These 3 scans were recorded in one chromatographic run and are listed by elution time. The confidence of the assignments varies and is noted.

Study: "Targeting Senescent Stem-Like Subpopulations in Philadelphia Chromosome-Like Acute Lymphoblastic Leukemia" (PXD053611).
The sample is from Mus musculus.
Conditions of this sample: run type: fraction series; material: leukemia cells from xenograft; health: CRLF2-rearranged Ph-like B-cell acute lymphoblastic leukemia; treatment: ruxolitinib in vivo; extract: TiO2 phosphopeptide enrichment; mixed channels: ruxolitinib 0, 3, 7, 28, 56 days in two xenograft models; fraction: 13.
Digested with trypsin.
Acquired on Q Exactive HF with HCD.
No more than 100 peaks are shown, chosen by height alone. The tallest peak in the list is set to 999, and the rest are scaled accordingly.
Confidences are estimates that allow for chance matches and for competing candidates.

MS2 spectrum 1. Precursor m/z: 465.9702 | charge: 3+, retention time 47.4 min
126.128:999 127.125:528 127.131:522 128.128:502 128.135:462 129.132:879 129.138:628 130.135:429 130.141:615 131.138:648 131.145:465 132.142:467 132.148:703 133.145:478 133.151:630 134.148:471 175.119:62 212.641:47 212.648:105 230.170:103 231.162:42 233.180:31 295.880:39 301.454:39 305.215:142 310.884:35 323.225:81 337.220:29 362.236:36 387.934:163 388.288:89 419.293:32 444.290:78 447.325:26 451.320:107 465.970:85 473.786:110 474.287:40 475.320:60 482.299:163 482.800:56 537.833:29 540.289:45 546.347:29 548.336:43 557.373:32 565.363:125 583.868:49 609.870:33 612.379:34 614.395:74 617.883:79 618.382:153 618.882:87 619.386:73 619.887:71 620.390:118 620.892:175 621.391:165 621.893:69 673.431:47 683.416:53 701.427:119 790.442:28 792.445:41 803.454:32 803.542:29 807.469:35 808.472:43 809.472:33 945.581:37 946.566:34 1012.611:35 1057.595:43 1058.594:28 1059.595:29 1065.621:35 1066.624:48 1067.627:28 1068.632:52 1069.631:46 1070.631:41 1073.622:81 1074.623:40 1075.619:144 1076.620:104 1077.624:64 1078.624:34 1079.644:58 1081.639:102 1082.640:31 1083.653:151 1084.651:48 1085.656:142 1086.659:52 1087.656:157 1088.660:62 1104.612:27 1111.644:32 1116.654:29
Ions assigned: tag reporter at 126.128 | tag reporter at 127.125 | tag reporter at 127.131 | tag reporter at 128.128 | tag reporter at 128.135 | tag reporter at 129.132 | tag reporter at 129.138 | tag reporter at 130.135 | tag reporter at 130.141 | tag reporter at 131.138 | tag reporter at 131.145 | tag reporter at 132.142 | tag reporter at 132.148 | tag reporter at 133.145 | tag reporter at 133.151 | tag reporter at 134.148 | b1++ at 231.162 | whole tag at 305.215 | y1 at 451.320 | precursor+++ at 465.970 | y2-NH3 at 548.336 | b2-NH3 at 557.373 | y2 at 565.363 | b3-NH3 at 614.395 | b4-NH3 at 701.427 | b6 at 945.581
ID: [+304.2071]-RLGSLNK[+304.2071]
Confidence: very likely, 90%
Precursor mass error: +2.4 ppm
Explained intensity: 68%

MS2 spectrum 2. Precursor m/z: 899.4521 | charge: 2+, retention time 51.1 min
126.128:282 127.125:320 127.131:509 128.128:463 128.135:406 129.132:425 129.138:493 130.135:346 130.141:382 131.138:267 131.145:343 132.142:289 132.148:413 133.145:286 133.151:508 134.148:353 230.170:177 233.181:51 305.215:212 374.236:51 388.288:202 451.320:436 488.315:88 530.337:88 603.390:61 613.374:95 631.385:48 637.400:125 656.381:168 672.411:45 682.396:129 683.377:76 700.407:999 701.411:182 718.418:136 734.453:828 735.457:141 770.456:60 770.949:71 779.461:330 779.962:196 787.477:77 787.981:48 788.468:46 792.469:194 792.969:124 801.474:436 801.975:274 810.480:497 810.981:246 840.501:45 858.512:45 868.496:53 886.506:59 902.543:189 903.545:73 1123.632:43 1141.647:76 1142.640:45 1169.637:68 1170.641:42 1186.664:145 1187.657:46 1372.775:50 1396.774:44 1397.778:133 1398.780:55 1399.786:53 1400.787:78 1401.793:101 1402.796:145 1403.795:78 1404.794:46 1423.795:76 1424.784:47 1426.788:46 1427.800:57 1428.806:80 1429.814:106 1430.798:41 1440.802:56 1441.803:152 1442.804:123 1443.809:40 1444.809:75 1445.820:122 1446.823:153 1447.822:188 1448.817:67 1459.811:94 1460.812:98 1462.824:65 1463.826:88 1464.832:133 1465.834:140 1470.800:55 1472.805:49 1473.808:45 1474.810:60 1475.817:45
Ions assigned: tag reporter at 126.128 | tag reporter at 127.125 | tag reporter at 127.131 | tag reporter at 128.128 | tag reporter at 128.135 | tag reporter at 129.132 | tag reporter at 129.138 | tag reporter at 130.135 | tag reporter at 130.141 | tag reporter at 131.138 | tag reporter at 131.145 | tag reporter at 132.142 | tag reporter at 132.148 | tag reporter at 133.145 | tag reporter at 133.151 | tag reporter at 134.148 | whole tag at 305.215 | y1 at 451.320 | b2-H2O at 530.337 | b3-H3PO4 at 631.385 | y2 at 637.400 | y3 at 734.453 | y3 iso1 at 735.457 | y4-H2O at 787.477 | y4-NH3 at 788.468 | y5 at 902.543 | y5 iso1 at 903.545
ID: [+304.2071]-SRT[+79.9663]S[+79.9663]PAPWK[+304.2071]
Confidence: likely, 70%
Next best: [+304.2071]-S[+79.9663]RTS[+79.9663]PAPWK[+304.2071] - long shot, 25%
The site of the modification is ambiguous.

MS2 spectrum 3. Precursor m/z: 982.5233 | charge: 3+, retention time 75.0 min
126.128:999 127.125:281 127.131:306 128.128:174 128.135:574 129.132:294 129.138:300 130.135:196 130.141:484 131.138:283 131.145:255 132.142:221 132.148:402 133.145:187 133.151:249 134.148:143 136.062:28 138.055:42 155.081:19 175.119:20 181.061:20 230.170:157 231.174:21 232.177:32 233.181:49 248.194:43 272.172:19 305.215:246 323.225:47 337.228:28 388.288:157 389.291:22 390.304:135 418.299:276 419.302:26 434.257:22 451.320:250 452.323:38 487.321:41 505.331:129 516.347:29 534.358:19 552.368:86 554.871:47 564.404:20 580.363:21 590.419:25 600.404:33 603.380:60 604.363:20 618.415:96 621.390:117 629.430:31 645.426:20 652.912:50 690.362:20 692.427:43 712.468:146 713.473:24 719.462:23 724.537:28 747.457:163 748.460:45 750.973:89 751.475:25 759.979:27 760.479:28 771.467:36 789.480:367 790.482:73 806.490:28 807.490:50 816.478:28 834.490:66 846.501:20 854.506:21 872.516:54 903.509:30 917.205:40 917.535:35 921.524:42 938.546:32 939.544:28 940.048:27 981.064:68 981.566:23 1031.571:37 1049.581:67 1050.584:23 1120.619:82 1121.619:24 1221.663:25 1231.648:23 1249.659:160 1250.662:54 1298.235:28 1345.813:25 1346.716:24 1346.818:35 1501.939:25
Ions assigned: tag reporter at 126.128 | tag reporter at 127.125 | tag reporter at 127.131 | tag reporter at 128.128 | tag reporter at 128.135 | tag reporter at 129.132 | tag reporter at 129.138 | tag reporter at 130.135 | tag reporter at 130.141 | tag reporter at 131.138 | tag reporter at 131.145 | tag reporter at 132.142 | tag reporter at 132.148 | tag reporter at 133.145 | tag reporter at 133.151 | tag reporter at 134.148 | whole tag at 305.215 | a1 at 390.304 | b1 at 418.299 | b1 iso1 at 419.302 | y1 at 451.320 | y1 iso1 at 452.323 | b2-H2O at 487.321 | b2 at 505.331 | y2-H2O at 534.358 | y2 at 552.368 | a3 at 590.419 | b3-H2O at 600.404 | b3 at 618.415 | y3-H3PO4 at 621.390 | PVK[+304.2071] internal at 629.430 | y4-H3PO4 at 692.427 | a4 at 719.462 | b4 at 747.457 | b4 iso1 at 748.460 | y5-H3PO4 at 789.480 | y5-H3PO4 iso1 at 790.482 | a5 at 806.490 | b5-H2O at 816.478 | b5 at 834.490 | b6-H2O at 903.509 | b6 at 921.524 | b7-H2O at 1031.571 | b7 at 1049.581 | b7 iso1 at 1050.584 | b8 at 1120.619 | b8 iso1 at 1121.619 | a9 at 1221.663 | b9-H2O at 1231.648 | b9 at 1249.659 | b9 iso1 at 1250.662 | b10 at 1346.716
ID: [+304.2071]-ISLESSQAEPVK[+304.2071]T[+79.9663]PAS[+79.9663]TK[+304.2071]
Confidence: very likely, 95%
Precursor mass error: +3.4 ppm
Explained intensity: 81%